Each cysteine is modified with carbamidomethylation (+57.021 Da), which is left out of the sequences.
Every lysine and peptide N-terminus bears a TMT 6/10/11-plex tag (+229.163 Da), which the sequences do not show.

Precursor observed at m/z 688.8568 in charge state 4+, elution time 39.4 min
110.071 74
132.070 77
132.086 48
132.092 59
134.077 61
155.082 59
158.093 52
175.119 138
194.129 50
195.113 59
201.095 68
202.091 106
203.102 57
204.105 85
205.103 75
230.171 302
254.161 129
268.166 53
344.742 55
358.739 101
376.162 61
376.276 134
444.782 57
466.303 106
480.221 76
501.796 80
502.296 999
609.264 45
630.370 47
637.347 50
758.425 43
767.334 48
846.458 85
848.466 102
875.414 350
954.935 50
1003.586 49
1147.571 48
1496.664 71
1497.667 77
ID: KEATDPRPYEAENAIESW[+31.9898]R - low
Matched peaks: 175.119 y1, 480.221 y3, 609.264 y4, 1496.664 y12, 875.414 y14²⁺, 358.739 b2²⁺, 444.782 b4²⁺, 1003.586 b5, 502.296 b5²⁺, 158.093 y1-NH3, 376.162 y2-NH3, 254.161 int. PR, 230.171 whole tag, 1497.667 y12 isotope

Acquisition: Organism(s): Mus musculus. The sample: strain: C57BL/6 background; material: tibialis anterior muscle; health: mixed: healthy and Duchenne muscular dystrophy models; time: 16 weeks of age; multiplexed genotypes: wild type, mdx, mdx52 (3 mice each); fraction: IEF fraction 52. The digesting enzyme was trypsin. Fragmentation: HCD; instrument: Q Exactive.